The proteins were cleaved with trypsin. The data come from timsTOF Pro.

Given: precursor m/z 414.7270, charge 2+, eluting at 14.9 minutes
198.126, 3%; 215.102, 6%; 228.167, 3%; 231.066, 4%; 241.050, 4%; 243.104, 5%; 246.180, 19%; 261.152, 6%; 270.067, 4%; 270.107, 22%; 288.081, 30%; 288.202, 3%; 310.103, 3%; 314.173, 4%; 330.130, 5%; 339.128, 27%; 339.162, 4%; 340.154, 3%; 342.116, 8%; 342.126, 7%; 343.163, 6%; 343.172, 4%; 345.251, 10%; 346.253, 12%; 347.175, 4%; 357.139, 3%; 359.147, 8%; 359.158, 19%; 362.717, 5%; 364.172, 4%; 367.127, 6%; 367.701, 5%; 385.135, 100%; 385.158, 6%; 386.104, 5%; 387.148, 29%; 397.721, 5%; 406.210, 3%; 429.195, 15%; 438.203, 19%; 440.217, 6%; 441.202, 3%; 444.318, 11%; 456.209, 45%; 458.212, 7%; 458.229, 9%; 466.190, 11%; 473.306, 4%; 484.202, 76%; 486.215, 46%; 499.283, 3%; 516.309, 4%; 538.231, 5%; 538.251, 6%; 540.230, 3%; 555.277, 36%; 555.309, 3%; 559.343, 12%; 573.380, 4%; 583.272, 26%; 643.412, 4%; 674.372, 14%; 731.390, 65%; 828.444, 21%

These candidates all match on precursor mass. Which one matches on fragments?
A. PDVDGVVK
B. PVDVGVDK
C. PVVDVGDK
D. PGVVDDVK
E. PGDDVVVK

Choose E, PGDDVVVK. b and y ions with a match: 5 for A, 1 for B, 1 for C, 4 for D and 10 for E.

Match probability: 99%
Fragment ions: b4 = 385.135 | b5 = 484.202 | y7 = 731.390 | a5 = 456.209 | a6 = 555.277 | GDD internal = 288.081 | GDDV internal = 387.148 | b6 = 583.272 | b3 = 270.107 | prec = 828.444 | y2 = 246.180 | DDVV internal = 429.195 | y6 = 674.372 | y5 = 559.343 | y4 = 444.318 | b5-H2O = 466.190 | y3 = 345.251 | b4-H2O = 367.127 | DV internal = 215.102 | DDV internal = 330.130 | prec-NH3++ = 406.210 | a4 = 357.139